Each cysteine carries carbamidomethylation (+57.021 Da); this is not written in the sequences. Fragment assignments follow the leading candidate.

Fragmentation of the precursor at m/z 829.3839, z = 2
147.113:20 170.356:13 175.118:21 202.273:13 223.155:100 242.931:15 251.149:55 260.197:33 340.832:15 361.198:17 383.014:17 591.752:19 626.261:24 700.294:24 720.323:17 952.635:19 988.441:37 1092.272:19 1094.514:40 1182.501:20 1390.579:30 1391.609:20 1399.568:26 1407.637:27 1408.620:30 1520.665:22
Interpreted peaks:
147.113 y1 +K
260.197 y2 +I
988.441 y8
1407.637 y11 +QQY
251.149 b2 +HI
1182.501 b9
591.752 b9++
1390.579 y11-NH3
361.198 b3-H2O
626.261 b10-H2O++
223.155 a2
Hits:
  HIQQYHMEDSEIK	strong
PTMs: none; Formula: C71H108N20O24S; Intensity explained: 55%; Bonds covered: 5 of 12; Protein match: Protein OS-9 (OS9, Q13438); Position in protein: 127-139; Taxon: Homo sapiens

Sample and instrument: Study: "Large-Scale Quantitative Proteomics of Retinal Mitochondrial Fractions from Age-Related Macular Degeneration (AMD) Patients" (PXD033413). Derived from Homo sapiens. Experimental condition: material: retinal pigment epithelium, organelle-enriched fraction; clinical group: early AMD (Minnesota Grading System stage 2). Proteolysis: trypsin. Mass spectrometer used: Orbitrap Fusion Lumos.